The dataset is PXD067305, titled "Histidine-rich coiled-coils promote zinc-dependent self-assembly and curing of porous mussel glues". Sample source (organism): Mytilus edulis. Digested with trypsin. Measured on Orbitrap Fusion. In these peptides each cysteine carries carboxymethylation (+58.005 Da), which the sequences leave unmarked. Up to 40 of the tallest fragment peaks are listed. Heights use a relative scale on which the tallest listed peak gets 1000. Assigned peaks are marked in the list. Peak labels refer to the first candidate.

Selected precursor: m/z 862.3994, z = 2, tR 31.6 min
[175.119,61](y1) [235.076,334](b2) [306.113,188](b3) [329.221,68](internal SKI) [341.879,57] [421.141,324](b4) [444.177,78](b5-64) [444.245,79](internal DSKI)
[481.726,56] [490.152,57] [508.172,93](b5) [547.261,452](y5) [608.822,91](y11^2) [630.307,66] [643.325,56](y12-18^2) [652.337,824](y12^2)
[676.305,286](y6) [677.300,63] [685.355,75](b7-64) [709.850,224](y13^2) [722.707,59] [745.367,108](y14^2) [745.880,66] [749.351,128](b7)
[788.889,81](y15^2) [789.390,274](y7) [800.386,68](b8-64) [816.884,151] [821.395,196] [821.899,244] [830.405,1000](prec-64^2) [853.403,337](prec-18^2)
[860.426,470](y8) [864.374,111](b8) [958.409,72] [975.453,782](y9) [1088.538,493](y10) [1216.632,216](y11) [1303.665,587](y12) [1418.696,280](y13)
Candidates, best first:
1) M(ox)SADSKIDALEGSNNR, 0.99
Chemical formula: C67H114N22O29S; Mass error: -0.0 ppm; Matched intensity: 88%; Protein's organism: Mytilus edulis; Measured neutral mass: 1722.784 Da; Residues whose order the peaks leave open: G12-N15